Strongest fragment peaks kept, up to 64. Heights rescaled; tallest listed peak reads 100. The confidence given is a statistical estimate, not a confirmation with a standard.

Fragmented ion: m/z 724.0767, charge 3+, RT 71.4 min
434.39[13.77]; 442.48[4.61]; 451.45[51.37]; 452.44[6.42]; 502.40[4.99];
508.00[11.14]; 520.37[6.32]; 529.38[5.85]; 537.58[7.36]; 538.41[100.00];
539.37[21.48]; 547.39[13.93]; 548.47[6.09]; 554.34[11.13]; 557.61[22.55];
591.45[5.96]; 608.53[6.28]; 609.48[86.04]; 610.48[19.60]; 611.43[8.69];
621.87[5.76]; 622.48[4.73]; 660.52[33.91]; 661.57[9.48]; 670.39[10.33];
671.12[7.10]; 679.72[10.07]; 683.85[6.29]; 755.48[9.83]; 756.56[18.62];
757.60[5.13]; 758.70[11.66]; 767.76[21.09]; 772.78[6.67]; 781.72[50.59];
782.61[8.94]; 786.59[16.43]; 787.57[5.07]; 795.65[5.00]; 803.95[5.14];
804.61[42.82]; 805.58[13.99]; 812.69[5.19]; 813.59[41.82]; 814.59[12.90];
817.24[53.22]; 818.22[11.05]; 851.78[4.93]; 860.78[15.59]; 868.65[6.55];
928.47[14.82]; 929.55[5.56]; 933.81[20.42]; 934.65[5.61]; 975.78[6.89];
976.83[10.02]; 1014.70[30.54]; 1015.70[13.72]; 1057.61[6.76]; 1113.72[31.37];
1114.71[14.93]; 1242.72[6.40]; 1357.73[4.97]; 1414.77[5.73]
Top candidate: [+304.2054]-ELLGSPLVEN[+0.9840]GFASK[+304.2054]
Estimated confidence: 99%
Other candidates: -
Elemental formula: C84[13C]14H160N22[15N]2O30
Calculated mass: 2169.2143 Da
Precursor error: -2.8 ppm
Matched intensity: 81%
Bond coverage: 12 of 14
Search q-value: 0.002
Protein: E3 SUMO-protein ligase RanBP2 (Ranbp2, A0A8I5YC36)
Precursor neutral mass: 2169.208 Da
Order taken from the database: G4-S5, P6-L7
Explained peaks: 434.39 = b1 | 451.45 = y1 | 452.44 = y1 M+1 | 508.00 = b7 2+ | 538.41 = y2 | 539.37 = y2 M+1 | 547.39 = b2 | 557.61 = b8 2+ | 591.45 = y3-H2O | 609.48 = y3 | 610.48 = y3 M+1 | 621.87 = b9 2+ | 660.52 = b3 | 661.57 = b3 M+1 | 670.39 = b10-H2O 2+ | 679.72 = b10 2+ | 683.85 = y10 2+ | 756.56 = y4 | 757.60 = y4 M+1 | 781.72 = b12 2+ | 786.59 = b5-H2O | 787.57 = b5-H2O M+1 | 795.65 = y5-H2O | 804.61 = b5 | 805.58 = b5 M+1 | 812.69 = y13 2+ | 813.59 = y5 | 814.59 = y5 M+1 | 817.24 = b13 2+ | 860.78 = b14 2+ | 928.47 = y6 | 929.55 = y6 M+1 | 1014.70 = b7 | 1015.70 = b7 M+1 | 1057.61 = y7 | 1113.72 = b8 | 1114.71 = b8 M+1 | 1242.72 = b9 | 1357.73 = b10 | 1414.77 = b11

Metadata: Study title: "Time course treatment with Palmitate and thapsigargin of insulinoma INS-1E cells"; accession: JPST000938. The sample originates from Rattus rattus. Recorded for this sample: material: INS-1E insulinoma cells; strain: INS-1E. The digestion used trypsin. How were the spectra acquired? On LTQ Orbitrap Velos, using CID. Fragments were measured at unit resolution, so match them within 0.5 m/z.